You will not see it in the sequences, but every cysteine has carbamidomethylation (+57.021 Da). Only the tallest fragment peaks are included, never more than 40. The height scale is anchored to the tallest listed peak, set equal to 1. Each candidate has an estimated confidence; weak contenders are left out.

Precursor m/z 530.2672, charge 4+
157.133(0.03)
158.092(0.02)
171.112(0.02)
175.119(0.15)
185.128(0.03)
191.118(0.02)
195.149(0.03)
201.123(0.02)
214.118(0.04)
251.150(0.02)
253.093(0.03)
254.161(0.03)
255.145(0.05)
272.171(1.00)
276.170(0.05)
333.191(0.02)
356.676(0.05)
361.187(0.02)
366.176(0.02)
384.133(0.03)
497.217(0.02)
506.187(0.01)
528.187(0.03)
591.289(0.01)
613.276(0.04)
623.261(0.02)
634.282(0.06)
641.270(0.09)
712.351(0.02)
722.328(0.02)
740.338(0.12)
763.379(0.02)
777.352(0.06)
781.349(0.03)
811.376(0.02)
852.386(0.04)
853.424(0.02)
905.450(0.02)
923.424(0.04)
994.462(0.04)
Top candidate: GSMDHLVIAAAFKGEGFDPR, 90%
Mods: none
Chemical formula: C94H144N26O28S
Calculated mass: 2117.0364 Da
Error: +1.5 ppm
Intensity explained: 82%
Observed mass: 2117.040 Da
Residues the ladder does not order: G1-H5, A9-F12, G14-E15, G16-D18
What each peak is:
mz,ion
157.133,internal-IA-CO
158.092,y1-NH3
175.119,y1
185.128,internal-IA
214.118,internal-AAA
251.150,internal-HL
253.093,internal-DH
254.161,y2-H2O
255.145,y2-NH3
272.171,y2
276.170,internal-FK
333.191,internal-FKG
361.187,internal-AAAF
366.176,internal-DHL
384.133,internal-MDH
497.217,internal-MDHL
528.187,b5
591.289,y5
613.276,a6
623.261,b6-H2O
641.270,b6
722.328,b7-H2O
740.338,b7
777.352,y7
853.424,b8
905.450,y8

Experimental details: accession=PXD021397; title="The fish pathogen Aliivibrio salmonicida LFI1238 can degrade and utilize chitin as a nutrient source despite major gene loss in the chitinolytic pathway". Source species: Aliivibrio salmonicida LFI1238. Conditions of this sample: strain: LFI1238; medium: minimal medium with 1% beta-chitin as sole carbon source; time: mid-exponential phase. Digestion: trypsin. Instrument used: Q Exactive. Fragmentation used: HCD.